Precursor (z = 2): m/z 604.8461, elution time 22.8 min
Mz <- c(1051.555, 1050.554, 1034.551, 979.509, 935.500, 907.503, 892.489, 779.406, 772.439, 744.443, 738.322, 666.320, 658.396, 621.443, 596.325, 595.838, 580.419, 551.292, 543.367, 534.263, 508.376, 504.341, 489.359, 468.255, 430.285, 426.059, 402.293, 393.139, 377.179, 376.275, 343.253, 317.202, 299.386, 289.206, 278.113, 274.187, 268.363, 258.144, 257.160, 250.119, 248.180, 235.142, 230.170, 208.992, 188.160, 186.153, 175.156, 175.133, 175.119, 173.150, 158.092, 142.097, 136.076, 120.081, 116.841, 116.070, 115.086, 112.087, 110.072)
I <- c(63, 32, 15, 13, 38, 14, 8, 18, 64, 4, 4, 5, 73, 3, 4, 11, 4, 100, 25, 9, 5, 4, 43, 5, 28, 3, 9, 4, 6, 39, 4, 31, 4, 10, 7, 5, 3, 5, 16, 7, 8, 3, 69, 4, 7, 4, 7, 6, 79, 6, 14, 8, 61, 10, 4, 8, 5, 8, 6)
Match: [TMT6plex]-SILDNYVR
How sure: secure
Modifications: a TMT 6/10/11-plex tag on the N-terminus
Mass error: +1.0 ppm
Intensity explained: 68%
Bonds covered: 7 of 7
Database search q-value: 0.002
Protein match: Plasminogen (PLG, F1NWX6)
Species: Gallus gallus
Precursor neutral mass: 1207.678 Da
Cleavage: one end was not made by the enzyme
Residues whose order the peaks leave open: none
Matched peaks: 551.292: y4; 175.119: y1; 658.396: b4; 230.170: whole tag; 772.439: b5; 136.076: Imm-Y; 935.500: b6; 317.202: b1; 430.285: b2; 543.367: b3; 779.406: y6; 257.160: y2-17; 907.503: a6; 158.092: y1-17; 595.838: prec-18^2; 289.206: a1; 534.263: y4-17; 402.293: a2; 892.489: y7; 112.087: Imm-R-17; 278.113: internal-NY; 250.119: internal-NY-28; 377.179: internal-NYV; 666.320: y5; 274.187: y2; 744.443: a5; 393.139: internal-DNY

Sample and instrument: Sample organism: Gallus gallus. Digestion of the proteins employed trypsin. Acquired on Q Exactive Plus with HCD.